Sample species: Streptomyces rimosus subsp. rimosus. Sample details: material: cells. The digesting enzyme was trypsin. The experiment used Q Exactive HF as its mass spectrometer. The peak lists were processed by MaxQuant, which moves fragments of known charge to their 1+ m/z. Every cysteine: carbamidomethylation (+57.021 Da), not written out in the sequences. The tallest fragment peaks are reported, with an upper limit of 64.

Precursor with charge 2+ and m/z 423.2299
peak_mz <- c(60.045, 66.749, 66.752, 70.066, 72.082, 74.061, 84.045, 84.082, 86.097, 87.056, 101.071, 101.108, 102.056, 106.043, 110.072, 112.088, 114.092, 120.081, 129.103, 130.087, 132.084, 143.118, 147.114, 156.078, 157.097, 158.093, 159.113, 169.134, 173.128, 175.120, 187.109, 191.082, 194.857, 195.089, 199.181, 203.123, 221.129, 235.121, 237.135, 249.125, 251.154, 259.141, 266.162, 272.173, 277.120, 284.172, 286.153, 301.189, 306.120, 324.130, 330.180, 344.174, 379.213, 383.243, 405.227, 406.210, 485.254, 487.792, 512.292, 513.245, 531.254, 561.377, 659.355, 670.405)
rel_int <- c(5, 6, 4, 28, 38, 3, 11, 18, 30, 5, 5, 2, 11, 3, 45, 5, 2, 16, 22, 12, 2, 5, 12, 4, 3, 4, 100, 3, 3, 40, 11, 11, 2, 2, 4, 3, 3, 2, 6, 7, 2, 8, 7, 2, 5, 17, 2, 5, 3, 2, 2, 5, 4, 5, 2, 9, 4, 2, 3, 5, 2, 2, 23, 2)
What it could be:
* SVFEVHK | 95%
PTMs: none
Calculated monoisotopic mass: 844.4443 Da
Bonds covered: 5 of 6
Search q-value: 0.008
Residues whose order the peaks leave open: S1-V2
Peak labels:
- 159.113: a2
- 110.072: Imm-H
- 72.082: Imm-V
- 659.355: y5
- 129.103: y1-18
- 84.082: Imm-K-17
- 284.172: y2
- 120.081: Imm-F
- 147.114: y1
- 130.087: y1-17
- 187.109: b2
- 102.056: Imm-E
- 84.045: Imm-E-18
- 266.162: y2-18
- 249.125: int. FE-28
- 237.135: int. VH
- 513.245: int. FEVH
- 60.045: a1
- 383.243: y3
- 277.120: int. FE
- 512.292: y4
- 101.108: Imm-K
- 330.180: y5(2+)